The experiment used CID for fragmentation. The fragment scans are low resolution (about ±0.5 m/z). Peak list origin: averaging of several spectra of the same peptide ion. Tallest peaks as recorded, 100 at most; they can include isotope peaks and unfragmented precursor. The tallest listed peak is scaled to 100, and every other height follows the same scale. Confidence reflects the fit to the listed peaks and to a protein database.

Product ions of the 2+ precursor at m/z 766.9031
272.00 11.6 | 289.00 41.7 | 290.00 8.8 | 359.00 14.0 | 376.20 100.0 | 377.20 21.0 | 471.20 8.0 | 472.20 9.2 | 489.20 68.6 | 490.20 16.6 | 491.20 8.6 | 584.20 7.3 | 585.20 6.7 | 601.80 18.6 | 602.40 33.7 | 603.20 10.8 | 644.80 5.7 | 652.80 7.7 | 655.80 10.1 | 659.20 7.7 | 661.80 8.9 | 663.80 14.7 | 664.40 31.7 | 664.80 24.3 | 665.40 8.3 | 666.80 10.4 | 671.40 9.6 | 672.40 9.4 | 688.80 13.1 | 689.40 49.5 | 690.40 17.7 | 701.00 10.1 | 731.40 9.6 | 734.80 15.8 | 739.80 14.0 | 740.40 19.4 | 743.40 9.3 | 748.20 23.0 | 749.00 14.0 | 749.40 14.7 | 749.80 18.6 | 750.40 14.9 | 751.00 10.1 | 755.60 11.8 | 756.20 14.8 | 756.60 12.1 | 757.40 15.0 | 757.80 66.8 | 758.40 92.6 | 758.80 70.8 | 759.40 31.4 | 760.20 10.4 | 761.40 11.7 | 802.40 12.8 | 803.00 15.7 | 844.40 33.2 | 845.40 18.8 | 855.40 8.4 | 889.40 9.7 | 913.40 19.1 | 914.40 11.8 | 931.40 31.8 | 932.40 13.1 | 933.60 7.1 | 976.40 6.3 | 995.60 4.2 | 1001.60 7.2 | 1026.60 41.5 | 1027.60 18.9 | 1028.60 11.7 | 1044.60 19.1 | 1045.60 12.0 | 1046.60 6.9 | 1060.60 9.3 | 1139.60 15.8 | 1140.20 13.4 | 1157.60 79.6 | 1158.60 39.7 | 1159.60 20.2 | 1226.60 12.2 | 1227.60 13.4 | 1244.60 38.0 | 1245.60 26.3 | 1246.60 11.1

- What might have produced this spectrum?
  DIMLEELSLLSNR, almost certain

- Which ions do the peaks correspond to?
  289.00 = y2, 376.20 = y3, 377.20 = y3 13C, 472.20 = y4-NH3, 489.20 = y4, 490.20 = y4 13C, 584.20 = b5-H2O, 602.40 = y5, 652.80 = y11 2+, 671.40 = y6-H2O, 689.40 = y6, 690.40 = y6 13C, 731.40 = b6, 757.80 = precursor-H2O 2+, 802.40 = y7, 844.40 = b7, 845.40 = b7 13C, 913.40 = b8-H2O, 914.40 = b8-H2O 13C, 931.40 = b8 or y8, 1026.60 = b9-H2O, 1027.60 = b9-H2O 13C, 1044.60 = b9, 1045.60 = b9 13C, 1060.60 = y9, 1139.60 = b10-H2O, 1157.60 = b10, 1158.60 = b10 13C, 1226.60 = b11-H2O, 1244.60 = b11, 1245.60 = b11 13C